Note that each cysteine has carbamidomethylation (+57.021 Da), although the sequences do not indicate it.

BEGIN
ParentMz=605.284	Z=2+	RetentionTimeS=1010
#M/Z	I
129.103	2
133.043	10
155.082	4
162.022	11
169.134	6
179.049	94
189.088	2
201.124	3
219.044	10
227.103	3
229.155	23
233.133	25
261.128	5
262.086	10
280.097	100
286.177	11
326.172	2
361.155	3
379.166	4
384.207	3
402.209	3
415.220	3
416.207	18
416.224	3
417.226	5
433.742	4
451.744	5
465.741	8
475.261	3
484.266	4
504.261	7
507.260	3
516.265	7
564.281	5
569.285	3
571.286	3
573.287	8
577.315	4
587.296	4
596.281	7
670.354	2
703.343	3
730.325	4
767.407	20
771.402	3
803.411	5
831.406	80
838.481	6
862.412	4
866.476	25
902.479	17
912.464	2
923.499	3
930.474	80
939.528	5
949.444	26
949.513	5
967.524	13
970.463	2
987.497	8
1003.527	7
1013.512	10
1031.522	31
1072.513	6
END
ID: M[Oxidation]ISRTPEVTC - 99%
Modified residues: oxidation on M1; Explained intensity: 80%; Bonds covered: 6 of 9; Residues whose order the peaks leave open: M1-I2, T5-E7
Fragment assignments: 133.043 = Imm-C(cam), 179.049 = y1, 201.124 = IS internal, 227.103 = PE internal, 233.133 = a2, 261.128 = b2, 262.086 = y2-H2O, 280.097 = y2, 326.172 = PEV internal, 361.155 = y3-H2O, 379.166 = y3, 416.207 = b7 2+, 465.741 = b8 2+, 504.261 = b4, 507.260 = b9-H2O 2+, 516.265 = b9 2+, 573.287 = prec-CH4SO 2+, 587.296 = b5-H2O, 596.281 = prec-H2O 2+, 767.407 = b7-CH4SO, 803.411 = a7, 831.406 = b7, 862.412 = y7, 866.476 = b8-CH4SO, 902.479 = a8, 912.464 = b8-H2O, 930.474 = b8, 949.444 = y8, 967.524 = b9-CH4SO, 1003.527 = a9, 1013.512 = b9-H2O, 1031.522 = b9

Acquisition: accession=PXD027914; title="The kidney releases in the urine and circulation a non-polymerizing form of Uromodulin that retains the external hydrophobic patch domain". The sample material stems from Homo sapiens. Recorded for this sample: method: Orbitrap Fusion Lumos, chymotrypsin digest, EThcD. Digest: chymotrypsin. For these spectra the fragmentation method was HCD.